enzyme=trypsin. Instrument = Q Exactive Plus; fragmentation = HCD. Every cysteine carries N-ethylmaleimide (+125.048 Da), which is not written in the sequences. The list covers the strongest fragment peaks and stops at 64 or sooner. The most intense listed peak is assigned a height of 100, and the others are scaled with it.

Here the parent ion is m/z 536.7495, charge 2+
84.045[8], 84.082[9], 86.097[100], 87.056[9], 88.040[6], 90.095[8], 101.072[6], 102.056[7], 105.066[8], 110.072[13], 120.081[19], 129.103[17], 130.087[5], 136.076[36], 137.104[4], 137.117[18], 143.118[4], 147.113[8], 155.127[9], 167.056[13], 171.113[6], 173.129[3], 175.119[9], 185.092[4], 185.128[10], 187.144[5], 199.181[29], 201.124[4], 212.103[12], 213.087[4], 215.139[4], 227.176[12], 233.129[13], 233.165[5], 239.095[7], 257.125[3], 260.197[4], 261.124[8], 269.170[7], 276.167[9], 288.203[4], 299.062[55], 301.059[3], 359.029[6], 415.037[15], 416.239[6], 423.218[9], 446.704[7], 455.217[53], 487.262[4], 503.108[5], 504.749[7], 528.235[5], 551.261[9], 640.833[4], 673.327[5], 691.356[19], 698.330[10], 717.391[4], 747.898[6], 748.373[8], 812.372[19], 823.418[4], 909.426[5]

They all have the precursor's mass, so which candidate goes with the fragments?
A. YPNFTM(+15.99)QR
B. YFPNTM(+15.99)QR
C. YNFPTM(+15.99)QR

YPNFTM(+15.99)QR, candidate A. In terms of matched b and y ions, the counts are 7 for A, 4 for B and 4 for C.

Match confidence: confident
Annotation: 84.045 = immonium Q-NH3, 87.056 = immonium N, 101.072 = immonium Q, 120.081 = immonium F, 136.076 = immonium Y, 175.119 = y1+, 233.129 = a2+, 261.124 = b2+, 423.218 = y7-CH4SO++, 446.704 = y7-NH3++, 455.217 = y7++, 487.262 = y4-CH4SO+, 504.749 = p-CH4SO++, 528.235 = p-NH3++, 551.261 = y4+, 698.330 = y5+, 748.373 = y6-CH4SO+, 812.372 = y6+, 909.426 = y7+